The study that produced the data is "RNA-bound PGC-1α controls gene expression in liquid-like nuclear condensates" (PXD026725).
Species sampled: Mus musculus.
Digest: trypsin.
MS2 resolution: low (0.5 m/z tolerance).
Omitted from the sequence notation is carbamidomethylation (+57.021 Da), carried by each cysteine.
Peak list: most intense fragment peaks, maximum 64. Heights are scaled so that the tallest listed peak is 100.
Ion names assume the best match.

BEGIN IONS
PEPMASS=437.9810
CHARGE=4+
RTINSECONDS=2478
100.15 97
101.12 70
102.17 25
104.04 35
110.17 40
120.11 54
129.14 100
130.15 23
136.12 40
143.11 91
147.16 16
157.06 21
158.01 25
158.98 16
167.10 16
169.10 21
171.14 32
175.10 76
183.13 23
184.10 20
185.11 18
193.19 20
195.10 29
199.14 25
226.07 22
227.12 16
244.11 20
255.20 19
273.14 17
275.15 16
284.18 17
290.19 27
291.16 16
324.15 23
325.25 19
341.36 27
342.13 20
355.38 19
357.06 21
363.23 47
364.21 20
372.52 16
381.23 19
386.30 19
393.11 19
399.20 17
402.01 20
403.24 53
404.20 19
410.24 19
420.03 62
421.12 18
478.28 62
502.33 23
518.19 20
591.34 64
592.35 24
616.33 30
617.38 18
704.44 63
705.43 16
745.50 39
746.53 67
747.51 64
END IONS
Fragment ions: 175.10 = y1, 290.19 = y2, 403.24 = y3, 502.33 = y4, 616.33 = y5, 745.50 = y6, 381.23 = b6++, 273.14 = y2-NH3, 120.11 = a1, 104.04 = imm. M, 404.20 = y3 isotope
Match: M(+15.99)QMLKLDKENVLDR
Conf.: 0.55
Lower-ranked matches: MQM(+15.99)LKLDKENVLDR (confidence 0.45)
The site of the modification is ambiguous.
Taxon: Mus musculus
Neutral mass: 1747.895 Da